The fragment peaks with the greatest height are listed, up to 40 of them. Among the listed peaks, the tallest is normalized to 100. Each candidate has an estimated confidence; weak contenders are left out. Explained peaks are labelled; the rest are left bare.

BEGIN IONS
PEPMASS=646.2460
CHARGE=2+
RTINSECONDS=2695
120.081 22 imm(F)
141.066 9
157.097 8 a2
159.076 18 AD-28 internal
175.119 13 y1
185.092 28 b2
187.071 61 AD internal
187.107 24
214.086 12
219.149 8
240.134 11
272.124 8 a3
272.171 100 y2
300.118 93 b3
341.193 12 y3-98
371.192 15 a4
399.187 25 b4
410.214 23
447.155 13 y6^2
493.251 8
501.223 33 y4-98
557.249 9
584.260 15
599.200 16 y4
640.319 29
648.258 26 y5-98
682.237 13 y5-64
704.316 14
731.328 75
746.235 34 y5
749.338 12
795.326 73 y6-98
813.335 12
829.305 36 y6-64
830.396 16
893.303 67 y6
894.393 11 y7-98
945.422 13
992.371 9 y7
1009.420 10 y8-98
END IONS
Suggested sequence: [Acetyl]-AADVFM[Oxidation]C[Carbamidomethyl]S[Phospho]PR
Assignment confidence: confident
PTMs: acetylation on the N-terminus, oxidation on M6, carbamidomethylation on C7 and phosphorylation on S8
Backbone bonds with an ion: 7 of 9
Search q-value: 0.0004
From protein: MLX-interacting protein (MLXIP, Q9HAP2)
Neutral mass: 1290.477 Da
Stretches of unproven order: A1-A2, C7-S8

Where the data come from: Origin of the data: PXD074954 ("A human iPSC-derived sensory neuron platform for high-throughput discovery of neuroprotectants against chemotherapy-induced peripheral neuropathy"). This sample is of Homo sapiens origin. The sample: run type: fraction series; extract: Fe-NTA phosphopeptide enrichment; fraction: 17. The protease used was trypsin. The fragmentation method was HCD, and the measurements were made on Orbitrap Ascend.